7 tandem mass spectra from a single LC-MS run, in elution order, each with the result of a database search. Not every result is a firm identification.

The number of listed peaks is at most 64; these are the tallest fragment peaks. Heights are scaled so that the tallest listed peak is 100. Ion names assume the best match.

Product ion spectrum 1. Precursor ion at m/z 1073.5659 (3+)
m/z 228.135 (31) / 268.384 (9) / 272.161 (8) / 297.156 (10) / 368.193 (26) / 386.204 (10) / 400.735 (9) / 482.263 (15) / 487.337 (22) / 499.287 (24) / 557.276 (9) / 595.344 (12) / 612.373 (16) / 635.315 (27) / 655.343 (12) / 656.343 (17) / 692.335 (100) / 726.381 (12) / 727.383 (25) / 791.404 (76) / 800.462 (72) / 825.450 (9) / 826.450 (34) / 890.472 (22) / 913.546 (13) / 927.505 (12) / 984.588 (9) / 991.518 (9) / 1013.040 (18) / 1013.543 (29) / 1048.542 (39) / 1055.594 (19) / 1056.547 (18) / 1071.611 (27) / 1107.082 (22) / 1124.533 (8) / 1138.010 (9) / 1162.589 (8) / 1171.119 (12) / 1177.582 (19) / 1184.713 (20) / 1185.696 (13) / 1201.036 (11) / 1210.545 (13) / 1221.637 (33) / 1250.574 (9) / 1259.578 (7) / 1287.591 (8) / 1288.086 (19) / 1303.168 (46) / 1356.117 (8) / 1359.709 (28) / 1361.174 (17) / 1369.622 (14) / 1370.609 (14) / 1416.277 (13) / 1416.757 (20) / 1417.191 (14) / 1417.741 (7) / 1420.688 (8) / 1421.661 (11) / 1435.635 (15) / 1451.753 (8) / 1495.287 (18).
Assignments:
800.46 → y7
1303.17 → y25++
1221.64 → y24++
228.14 → b2
1013.54 → y20++ M+1
1359.71 → y26++
1071.61 → y10
368.19 → b4-H2O
499.29 → b5
1107.08 → y22++
487.34 → y4
1184.71 → y11
1013.04 → y20++
1495.29 → y29++
1056.55 → y21++
612.37 → b6
482.26 → b5-NH3
913.55 → y8
595.34 → b6-NH3
1171.12 → y23++
386.20 → b4
297.16 → b3-H2O
984.59 → y9
400.74 → y7++
1451.75 → y28++
272.16 → internal LSA
1162.59 → y23-NH3++
ID: NLSALLYTQTSPGRGETGADISAIPTDAIKR with an M+2 precursor (confidence 0.99)

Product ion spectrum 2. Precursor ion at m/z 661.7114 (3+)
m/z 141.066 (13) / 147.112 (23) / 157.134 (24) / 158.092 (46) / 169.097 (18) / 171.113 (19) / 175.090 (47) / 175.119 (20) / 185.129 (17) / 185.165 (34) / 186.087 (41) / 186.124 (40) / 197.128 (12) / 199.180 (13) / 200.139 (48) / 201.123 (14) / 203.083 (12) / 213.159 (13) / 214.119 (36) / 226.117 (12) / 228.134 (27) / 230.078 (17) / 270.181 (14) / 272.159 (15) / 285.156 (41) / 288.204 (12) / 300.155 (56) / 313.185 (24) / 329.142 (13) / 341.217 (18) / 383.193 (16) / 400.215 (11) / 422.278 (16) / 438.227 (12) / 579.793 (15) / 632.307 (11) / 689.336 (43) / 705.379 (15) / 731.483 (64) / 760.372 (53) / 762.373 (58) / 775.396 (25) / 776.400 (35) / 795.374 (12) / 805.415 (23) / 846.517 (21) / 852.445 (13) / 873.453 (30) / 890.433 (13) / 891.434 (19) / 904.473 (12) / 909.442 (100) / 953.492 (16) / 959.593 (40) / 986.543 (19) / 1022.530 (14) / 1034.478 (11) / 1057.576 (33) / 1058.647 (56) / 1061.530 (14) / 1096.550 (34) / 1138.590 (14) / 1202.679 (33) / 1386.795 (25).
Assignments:
731.48 → y6
1058.65 → y9
158.09 → a2
285.16 → b3
186.09 → b2
959.59 → y8
1386.80 → y13
313.19 → internal VNV
147.11 → y1
846.52 → y7
230.08 → internal GN(deam)G
422.28 → y3
ID: NAVNVVGN(deam)GVVIDPVIFKK (confidence 0.90)

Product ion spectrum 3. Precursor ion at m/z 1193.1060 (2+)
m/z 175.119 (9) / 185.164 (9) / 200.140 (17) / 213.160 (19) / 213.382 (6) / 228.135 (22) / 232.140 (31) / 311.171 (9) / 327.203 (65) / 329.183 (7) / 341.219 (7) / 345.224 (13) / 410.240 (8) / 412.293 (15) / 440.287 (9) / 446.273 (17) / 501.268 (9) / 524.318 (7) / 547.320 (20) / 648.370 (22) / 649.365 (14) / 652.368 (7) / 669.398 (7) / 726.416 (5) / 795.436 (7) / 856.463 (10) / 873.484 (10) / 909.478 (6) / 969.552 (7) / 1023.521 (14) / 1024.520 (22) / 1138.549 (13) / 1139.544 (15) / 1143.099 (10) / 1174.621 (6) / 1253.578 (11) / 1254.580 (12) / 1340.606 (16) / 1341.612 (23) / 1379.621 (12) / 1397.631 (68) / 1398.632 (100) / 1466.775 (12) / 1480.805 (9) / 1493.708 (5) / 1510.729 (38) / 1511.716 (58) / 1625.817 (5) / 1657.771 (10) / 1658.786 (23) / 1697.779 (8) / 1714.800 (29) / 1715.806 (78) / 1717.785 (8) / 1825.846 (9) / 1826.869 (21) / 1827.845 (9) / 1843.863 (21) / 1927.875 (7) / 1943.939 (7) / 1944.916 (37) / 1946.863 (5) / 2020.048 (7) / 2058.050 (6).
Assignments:
1398.63 → y13 M+1
1715.81 → y16 M+1
1397.63 → y13
327.20 → b3
232.14 → y2
1714.80 → y16
1658.79 → y15 M+1
1341.61 → y12 M+1
648.37 → y6
1024.52 → y9 M+1
228.14 → internal LN
547.32 → y5
213.16 → b2
446.27 → y4
200.14 → internal LN-CO
1340.61 → y12
1139.54 → y10 M+1
412.29 → a4
1023.52 → y9
345.22 → y3
1138.55 → y10
1254.58 → y11 M+1
1379.62 → y13-H2O
1253.58 → y11
1657.77 → y15
856.46 → b8-NH3
873.48 → b8
185.16 → a2
175.12 → y1
1825.85 → y17-NH3
440.29 → b4
311.17 → internal NIT-H2O
1697.78 → y16-NH3
669.40 → b6
795.44 → y7
652.37 → b6-NH3
329.18 → internal NIT
341.22 → internal LNI
909.48 → y8
726.42 → b7
ID: VLNITQGFLGSDDNNFTTTLGR with an M+2 precursor (confidence 0.99)

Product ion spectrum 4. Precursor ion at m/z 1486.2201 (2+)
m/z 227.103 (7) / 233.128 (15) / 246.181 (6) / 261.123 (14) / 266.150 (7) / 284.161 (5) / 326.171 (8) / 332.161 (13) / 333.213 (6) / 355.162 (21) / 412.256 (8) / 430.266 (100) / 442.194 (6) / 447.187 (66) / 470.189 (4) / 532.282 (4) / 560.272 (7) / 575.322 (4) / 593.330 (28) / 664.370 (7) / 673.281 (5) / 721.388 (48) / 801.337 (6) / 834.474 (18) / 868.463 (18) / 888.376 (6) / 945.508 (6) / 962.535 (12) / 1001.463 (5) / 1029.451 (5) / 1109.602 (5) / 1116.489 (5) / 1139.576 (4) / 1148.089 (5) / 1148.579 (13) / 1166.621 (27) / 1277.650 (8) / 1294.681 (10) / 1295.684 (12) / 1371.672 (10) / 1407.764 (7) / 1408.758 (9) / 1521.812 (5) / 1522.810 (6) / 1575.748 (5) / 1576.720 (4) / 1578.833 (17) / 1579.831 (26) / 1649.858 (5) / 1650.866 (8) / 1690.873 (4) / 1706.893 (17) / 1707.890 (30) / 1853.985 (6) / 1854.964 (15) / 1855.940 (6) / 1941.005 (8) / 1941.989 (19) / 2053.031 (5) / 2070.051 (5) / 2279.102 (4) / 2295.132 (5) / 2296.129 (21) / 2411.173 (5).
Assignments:
430.27 → y4
447.19 → internal PYAD
721.39 → y7
1707.89 → y17 M+1
593.33 → y5
1166.62 → y11
1579.83 → y15 M+1
355.16 → internal PEQ
2296.13 → y22 M+1
834.47 → y8
1706.89 → y17
1578.83 → y15
233.13 → internal PY-CO
261.12 → internal PY
332.16 → internal PYA
962.54 → y9
1295.68 → y12 M+1
1294.68 → y12
1408.76 → y13 M+1
1650.87 → y16 M+1
1277.65 → y12-NH3
1941.01 → y19
412.26 → y4-H2O
326.17 → b3
266.15 → internal PSV-H2O
1407.76 → y13
227.10 → internal PE
664.37 → y6
560.27 → b5
246.18 → y2
442.19 → internal PEQS
1522.81 → y14 M+1
945.51 → y9-NH3
333.21 → y3
1649.86 → y16
673.28 → internal PYADPE
1109.60 → y10
1001.46 → a9
1521.81 → y14
1116.49 → b10
1029.45 → b9
2295.13 → y22
1148.09 → y22++
284.16 → internal PSV
470.19 → internal DPEQ
1139.58 → y22-NH3++
575.32 → y5-H2O
ID: DLPYADPEQSFGAGNLQGFQIGAYPSVK with an M+2 precursor (confidence 0.55) or DLPYADPEQSFGAGN(deam)LQGFQIGAYPSVK with an M+1 precursor (confidence 0.40)
A deamidated peptide is hard to tell from a heavier isotope of the unmodified one.

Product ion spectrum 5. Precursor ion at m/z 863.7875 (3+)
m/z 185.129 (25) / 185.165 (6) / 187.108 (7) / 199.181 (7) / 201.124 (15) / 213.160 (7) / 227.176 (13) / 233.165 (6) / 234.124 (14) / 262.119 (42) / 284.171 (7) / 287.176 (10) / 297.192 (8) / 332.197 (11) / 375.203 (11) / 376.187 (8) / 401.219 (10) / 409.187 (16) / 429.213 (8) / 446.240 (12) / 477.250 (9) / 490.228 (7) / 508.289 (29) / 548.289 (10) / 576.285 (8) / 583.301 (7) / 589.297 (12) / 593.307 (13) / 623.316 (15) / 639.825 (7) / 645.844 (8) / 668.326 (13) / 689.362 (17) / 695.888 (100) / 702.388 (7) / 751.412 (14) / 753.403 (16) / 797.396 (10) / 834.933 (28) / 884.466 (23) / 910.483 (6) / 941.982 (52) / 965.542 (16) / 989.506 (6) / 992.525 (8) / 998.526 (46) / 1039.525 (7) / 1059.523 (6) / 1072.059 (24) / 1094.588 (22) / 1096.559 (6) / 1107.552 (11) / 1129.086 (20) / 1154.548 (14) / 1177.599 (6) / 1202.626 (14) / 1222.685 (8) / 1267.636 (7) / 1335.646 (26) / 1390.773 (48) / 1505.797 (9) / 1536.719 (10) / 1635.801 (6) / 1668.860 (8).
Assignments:
695.89 → y12++
941.98 → y16++
1390.77 → y12
998.53 → y17++
262.12 → internal FN
508.29 → y4
834.93 → y14++
185.13 → b2
1072.06 → y18++
884.47 → y15++
1094.59 → y9
1129.09 → y19++
689.36 → b6-NH3
965.54 → y8
753.40 → y13++
409.19 → internal FNF
623.32 → y5
751.41 → y6
234.12 → internal FN-CO
593.31 → b5
446.24 → b4
332.20 → b3
375.20 → internal LFN
1505.80 → y13
1668.86 → y14
429.21 → b4-NH3
1222.69 → y10
297.19 → internal PAK
576.29 → b5-NH3
376.19 → internal FLD
490.23 → internal NFLD
ID: ALFNFLDVYDPAKETLKDYLGR with an M+1 precursor (confidence 0.99)

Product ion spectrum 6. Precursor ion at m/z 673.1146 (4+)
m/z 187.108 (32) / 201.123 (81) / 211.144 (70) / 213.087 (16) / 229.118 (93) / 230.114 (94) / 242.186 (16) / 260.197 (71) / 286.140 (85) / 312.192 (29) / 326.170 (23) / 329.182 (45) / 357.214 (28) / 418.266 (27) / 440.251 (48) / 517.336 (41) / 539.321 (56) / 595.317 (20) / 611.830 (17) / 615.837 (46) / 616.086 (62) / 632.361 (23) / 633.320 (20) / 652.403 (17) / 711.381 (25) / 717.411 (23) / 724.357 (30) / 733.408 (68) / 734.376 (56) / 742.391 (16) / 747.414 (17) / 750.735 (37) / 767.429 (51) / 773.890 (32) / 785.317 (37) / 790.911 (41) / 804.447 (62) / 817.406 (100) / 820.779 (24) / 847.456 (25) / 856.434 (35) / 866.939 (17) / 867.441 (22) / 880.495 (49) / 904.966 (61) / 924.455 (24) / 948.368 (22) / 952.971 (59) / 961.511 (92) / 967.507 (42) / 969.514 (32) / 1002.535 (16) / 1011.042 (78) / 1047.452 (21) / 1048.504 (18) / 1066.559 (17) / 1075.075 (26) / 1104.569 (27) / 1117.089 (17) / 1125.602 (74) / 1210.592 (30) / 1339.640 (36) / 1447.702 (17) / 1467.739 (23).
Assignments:
230.11 → internal TQ
229.12 → b2
961.51 → y16++
201.12 → a2
1011.04 → y17++
1125.60 → y19++
260.20 → y2
211.14 → internal PI
733.41 → y6
616.09 → y21++++ M+1
804.45 → y7
904.97 → y15++
734.38 → y12++
539.32 → internal PITQV
767.43 → b7
440.25 → internal PITQ
615.84 → y21++++
329.18 → internal TQV
967.51 → y8
517.34 → y4
790.91 → y13++
750.74 → y19+++
1339.64 → y11
969.51 → b17-H2O++
1210.59 → y10
312.19 → internal PIT
1075.08 → y18++
847.46 → y14++
820.78 → y21+++
326.17 → b3
1467.74 → y12
632.36 → y5
1117.09 → y19-NH3++
1066.56 → y18-NH3++
652.40 → internal PITQVL
1002.54 → y17-NH3++
242.19 → y2-H2O
213.09 → internal DP
ID: IDPITQVLDIIKENEYATDKEIK with an M+1 precursor (confidence 0.99)

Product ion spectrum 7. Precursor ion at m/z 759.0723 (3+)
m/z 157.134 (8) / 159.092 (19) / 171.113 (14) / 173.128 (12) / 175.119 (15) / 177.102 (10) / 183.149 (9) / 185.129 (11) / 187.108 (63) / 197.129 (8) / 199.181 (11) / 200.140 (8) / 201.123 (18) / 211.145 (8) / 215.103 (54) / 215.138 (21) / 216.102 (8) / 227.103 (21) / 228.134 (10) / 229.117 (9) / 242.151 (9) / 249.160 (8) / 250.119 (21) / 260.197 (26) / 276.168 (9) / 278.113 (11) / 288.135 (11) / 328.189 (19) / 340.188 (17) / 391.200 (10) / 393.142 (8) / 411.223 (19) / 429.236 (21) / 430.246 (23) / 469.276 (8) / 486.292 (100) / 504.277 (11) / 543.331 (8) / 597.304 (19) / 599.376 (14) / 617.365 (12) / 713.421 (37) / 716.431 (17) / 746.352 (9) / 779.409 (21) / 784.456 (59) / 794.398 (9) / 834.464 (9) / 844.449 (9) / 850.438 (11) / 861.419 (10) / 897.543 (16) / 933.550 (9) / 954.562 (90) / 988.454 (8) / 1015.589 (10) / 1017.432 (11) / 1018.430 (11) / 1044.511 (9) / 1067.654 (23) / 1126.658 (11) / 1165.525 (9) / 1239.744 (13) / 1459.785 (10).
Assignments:
486.29 → y4
954.56 → y9
187.11 → a2
784.46 → y7
215.10 → b2
713.42 → y6
260.20 → y2
1067.65 → y10
429.24 → b4
215.14 → internal IT
227.10 → internal PE
597.30 → b5-H2O
328.19 → b3
159.09 → imm(W)
411.22 → b4-H2O
201.12 → internal SI
340.19 → internal LPE
897.54 → y8
599.38 → y5
171.11 → internal LG
173.13 → internal SI-CO
185.13 → internal LA
288.14 → internal TW
228.13 → internal IN
1459.79 → y13
183.15 → internal LP-CO
242.15 → internal GLA
1044.51 → b9
197.13 → internal IT-H2O
211.15 → internal LP
200.14 → internal IN-CO
157.13 → internal LA-CO
393.14 → internal NDY
469.28 → y9-NH3++
ID: DVITWSINDYLGLANLPEIK with an M+1 precursor (confidence 0.99)

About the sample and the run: This one is from Maribacter sp. MAR_2009_72. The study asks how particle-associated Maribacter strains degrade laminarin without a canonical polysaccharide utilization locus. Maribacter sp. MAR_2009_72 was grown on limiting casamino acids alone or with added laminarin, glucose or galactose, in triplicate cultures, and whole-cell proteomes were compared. Sample conditions: strain: MAR_2009_72 (DSM 29384); material: cells; medium: HaHa_100V with 0.3 g/L casamino acids; treatment: galactose; dose: 2 g/L; time: harvest at OD600 0.25. Protease for the digest: trypsin. MS/MS on Q Exactive HF, fragmentation by HCD.